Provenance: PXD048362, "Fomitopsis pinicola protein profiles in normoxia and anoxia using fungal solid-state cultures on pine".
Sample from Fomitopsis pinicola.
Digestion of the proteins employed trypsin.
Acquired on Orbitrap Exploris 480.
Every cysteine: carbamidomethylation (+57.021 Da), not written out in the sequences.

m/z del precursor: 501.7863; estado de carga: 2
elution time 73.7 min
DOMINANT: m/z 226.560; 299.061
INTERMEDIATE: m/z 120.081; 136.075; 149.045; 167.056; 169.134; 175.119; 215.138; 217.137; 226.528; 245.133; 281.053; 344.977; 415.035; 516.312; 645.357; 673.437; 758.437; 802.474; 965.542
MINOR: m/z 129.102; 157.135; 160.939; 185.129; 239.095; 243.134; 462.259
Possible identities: {"LMLEILDR": 0.99}
PTMs: none | Bond coverage: 4 of 7 | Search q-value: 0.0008 | Measured neutral mass: 1001.558 Da | Residues whose order the peaks leave open: L1-M2, I5-D7
Annotated peaks: y1 = 175.119, a2 = 217.137, b2 = 245.133, y4 = 516.312, y5 = 645.357, y6 = 758.437